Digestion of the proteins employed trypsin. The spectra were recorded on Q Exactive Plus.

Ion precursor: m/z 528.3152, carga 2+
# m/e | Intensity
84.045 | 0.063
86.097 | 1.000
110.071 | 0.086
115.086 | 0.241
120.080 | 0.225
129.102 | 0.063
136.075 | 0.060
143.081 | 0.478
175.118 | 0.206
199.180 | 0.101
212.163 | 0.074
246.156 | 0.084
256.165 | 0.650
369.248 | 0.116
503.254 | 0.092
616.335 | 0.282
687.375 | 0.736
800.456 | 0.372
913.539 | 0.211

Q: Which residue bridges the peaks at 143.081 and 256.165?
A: The interval measures 113.084 and matches leucine or isoleucine (L/I), residue mass 113.084.

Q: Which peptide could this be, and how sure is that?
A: [Carbamyl]-VLLELAGAAR - 85%

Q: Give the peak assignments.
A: imm E-H2O = 84.045; imm L/I = 86.097; a1 = 115.086; b1 = 143.081; y1 = 175.118; y2 = 246.156; b2 = 256.165; b3 = 369.248; y7 = 687.375; y8 = 800.456; y9 = 913.539